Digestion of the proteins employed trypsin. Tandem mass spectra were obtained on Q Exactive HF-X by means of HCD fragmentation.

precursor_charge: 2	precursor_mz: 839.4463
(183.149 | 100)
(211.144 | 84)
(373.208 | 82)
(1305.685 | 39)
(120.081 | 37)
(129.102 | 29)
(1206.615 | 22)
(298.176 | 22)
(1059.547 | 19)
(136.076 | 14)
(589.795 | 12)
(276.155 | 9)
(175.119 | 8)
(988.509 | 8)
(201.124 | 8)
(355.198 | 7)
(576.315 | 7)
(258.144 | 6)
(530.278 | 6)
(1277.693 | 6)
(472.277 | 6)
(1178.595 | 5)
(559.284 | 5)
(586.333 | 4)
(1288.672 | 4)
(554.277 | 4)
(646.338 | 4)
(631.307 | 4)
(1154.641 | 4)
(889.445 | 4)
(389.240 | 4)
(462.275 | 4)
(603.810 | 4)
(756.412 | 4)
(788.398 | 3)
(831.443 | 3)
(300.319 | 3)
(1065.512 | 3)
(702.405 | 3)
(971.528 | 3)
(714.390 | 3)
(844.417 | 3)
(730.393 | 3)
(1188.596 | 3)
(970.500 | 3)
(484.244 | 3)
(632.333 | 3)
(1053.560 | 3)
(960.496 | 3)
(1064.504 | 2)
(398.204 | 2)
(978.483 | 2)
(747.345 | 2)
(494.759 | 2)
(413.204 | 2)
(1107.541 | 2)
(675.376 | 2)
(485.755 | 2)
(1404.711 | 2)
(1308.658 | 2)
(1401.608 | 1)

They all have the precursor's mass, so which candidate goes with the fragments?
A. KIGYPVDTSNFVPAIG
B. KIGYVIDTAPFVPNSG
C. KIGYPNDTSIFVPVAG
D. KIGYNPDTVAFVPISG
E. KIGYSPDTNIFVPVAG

Option D, KIGYNPDTVAFVPISG. The matched b and y ions number 1 for A, 3 for B, 4 for C, 14 for D and 2 for E.

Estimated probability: 0.99
What each peak is:
276.155: y3
373.208: y4
472.277: y5
462.275: b4
576.315: b5
788.398: b7
889.445: b8
988.509: b9
494.759: b9++
1059.547: b10
530.278: b10++
1206.615: b11
603.810: b11++
1305.685: b12
258.144: y3-H2O
355.198: y4-H2O
559.284: b5-NH3
970.500: b9-H2O
485.755: b9-H2O++
1188.596: b11-H2O
1277.693: a12
183.149: int(PI-CO)
201.124: int(TV)
211.144: int(PI)
298.176: int(PIS)
413.204: int(PDTV)
484.244: int(PDTVA)
631.307: int(PDTVAF)
120.081: imm F
136.076: imm Y